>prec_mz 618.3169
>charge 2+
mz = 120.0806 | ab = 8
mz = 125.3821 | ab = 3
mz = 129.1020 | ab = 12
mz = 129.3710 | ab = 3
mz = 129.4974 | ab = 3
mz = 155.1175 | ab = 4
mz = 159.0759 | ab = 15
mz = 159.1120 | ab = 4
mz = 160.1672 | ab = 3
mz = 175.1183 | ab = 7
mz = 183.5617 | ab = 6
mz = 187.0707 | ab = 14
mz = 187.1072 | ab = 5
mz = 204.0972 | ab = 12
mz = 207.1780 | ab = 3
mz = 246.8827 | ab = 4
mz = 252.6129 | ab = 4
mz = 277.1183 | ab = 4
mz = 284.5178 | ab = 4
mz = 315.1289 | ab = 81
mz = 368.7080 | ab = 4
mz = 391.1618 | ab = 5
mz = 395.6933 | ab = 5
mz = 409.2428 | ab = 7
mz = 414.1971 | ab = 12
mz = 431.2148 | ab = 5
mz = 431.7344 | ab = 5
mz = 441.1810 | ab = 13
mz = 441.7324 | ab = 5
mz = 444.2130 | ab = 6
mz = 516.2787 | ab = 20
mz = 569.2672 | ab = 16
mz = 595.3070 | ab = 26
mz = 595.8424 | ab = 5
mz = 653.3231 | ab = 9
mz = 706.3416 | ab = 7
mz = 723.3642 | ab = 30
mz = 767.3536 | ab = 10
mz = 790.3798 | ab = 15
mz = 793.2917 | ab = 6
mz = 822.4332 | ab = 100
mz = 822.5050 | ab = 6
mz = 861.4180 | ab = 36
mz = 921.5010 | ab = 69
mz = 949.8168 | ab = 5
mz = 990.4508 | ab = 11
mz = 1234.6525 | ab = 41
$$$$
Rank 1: DAQVVQADYVK
Confidence: secure
PTMs: none
Elemental formula: C54H86N14O19
Calculated monoisotopic mass: 1234.6194 Da
Error: -0.1 ppm
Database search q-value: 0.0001
Order not shown by the fragments: D1-A2, A7-D8, V10-K11
Interpreted peaks:
409.2428  y3
595.3070  y5
723.3642  y6
822.4332  y7
921.5010  y8
187.0707  b2
315.1289  b3
414.1971  b4
990.4508  b9
129.1020  y1-H2O
706.3416  y6-NH3
516.2787  y9-H2O^2+
159.0759  a2

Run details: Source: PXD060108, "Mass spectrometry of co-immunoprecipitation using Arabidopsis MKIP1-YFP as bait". Sample species: Arabidopsis thaliana. Soluble leaf proteins immunoprecipitated with anti-YFP µMACS beads; TCA precipitation, microwave trypsin digestion, optional Phoenix cleanup; nanoAcquity C18 90-min gradient, Q Exactive DDA top12 HCD; MaxQuant. The sample: strain: Col-0; extract: anti-YFP co-immunoprecipitate. The protein sample was treated with trypsin for digestion. Source instrument: Q Exactive. Fragment peaks have been charge-reduced to 1+ wherever their charge could be determined.